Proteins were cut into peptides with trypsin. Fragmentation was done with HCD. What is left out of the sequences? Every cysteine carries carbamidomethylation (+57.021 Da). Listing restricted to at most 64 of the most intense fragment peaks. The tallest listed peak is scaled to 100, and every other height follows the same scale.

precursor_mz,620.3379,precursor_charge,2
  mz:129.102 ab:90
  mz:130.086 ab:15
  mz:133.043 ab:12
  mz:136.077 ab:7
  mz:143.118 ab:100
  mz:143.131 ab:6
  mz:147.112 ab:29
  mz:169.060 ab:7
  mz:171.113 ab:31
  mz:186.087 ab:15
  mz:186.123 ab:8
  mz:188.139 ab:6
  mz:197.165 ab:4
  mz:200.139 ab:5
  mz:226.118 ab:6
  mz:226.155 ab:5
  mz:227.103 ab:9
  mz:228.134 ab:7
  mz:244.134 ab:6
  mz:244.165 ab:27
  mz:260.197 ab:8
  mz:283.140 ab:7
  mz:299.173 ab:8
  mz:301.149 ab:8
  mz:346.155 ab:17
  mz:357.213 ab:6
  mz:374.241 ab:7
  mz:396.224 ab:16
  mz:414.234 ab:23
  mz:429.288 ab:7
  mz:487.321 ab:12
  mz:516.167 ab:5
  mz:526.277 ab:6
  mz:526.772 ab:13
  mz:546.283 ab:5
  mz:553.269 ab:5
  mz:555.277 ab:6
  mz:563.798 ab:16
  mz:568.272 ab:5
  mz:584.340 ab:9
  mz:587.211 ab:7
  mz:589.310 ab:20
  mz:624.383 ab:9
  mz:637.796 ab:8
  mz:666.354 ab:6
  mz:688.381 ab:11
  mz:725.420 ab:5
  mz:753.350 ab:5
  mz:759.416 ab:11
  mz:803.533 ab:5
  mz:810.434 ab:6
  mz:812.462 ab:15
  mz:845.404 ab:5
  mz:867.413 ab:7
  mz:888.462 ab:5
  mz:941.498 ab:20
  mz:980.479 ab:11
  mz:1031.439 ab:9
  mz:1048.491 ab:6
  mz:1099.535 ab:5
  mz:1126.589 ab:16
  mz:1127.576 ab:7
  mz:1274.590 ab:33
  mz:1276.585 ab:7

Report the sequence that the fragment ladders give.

Precursor at m/z 620.3379 and 2+, hence neutral mass 1238.661 Da.

We read the y series from the C-terminus, starting from water plus a proton (19.018):
y1 147.112: +128.094 = K
y2 260.197: +113.085 = L/I
y3 374.241: +114.044 = N
y4 487.321: +113.080 = L/I
y5 624.383: +137.062 = H
y6 725.420: +101.037 = T
y7 812.462: +87.042 = S
y8 941.498: +129.036 = E
y10 1126.589: +185.091 = a gap that fits A + N, or G + Q (order open)
Last y ion to MH+: 113.08 = L/I

Here is the b series, read from the N-terminus and starting from a proton (1.007):
b2 171.113: +170.106 = a gap that fits A + V, or G + L/I (order open)
b3 299.173: +128.060 = Q
b 753.350: +454.177 = an unresolved gap
b 980.479: +227.129 = a gap that fits A + R, or L/I + N, or Q + V (order open)
Remainder from the last b ion to MH+ minus water: 241.18 = a gap that fits K + L/I (order open)

Given the precursor mass, the b ion at 171.113 and the y ion at 1126.589 break bonds that are 57.03 apart: G

This spectrum was matched to IGQESTHINIK, which has a computed mass of 1238.662 Da. The mass differences alone cannot distinguish L from I.

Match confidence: 0.99
Fragment assignments: 129.102 -> y1-H2O, 130.086 -> y1-NH3, 143.118 -> a2, 147.112 -> y1, 171.113 -> b2, 186.087 -> internal-GQ, 260.197 -> y2, 299.173 -> b3, 357.213 -> y3-NH3, 374.241 -> y3, 487.321 -> y4, 526.277 -> y9-H2O++, 526.772 -> y9-NH3++, 555.277 -> y10-NH3++, 563.798 -> y10++, 624.383 -> y5, 725.420 -> y6, 753.350 -> b7, 812.462 -> y7, 941.498 -> y8, 980.479 -> b9, 1126.589 -> y10
Likely interfering peptide: AVGDKLPECEAVCGKPK [z=3] - 228.134 -> b3, 244.165 -> y2, 584.340 -> b6, 589.310 -> y5, 688.381 -> y6, 759.416 -> y7, 810.434 -> b8, 888.462 -> y8, 1048.491 -> y9, 1274.590 -> y11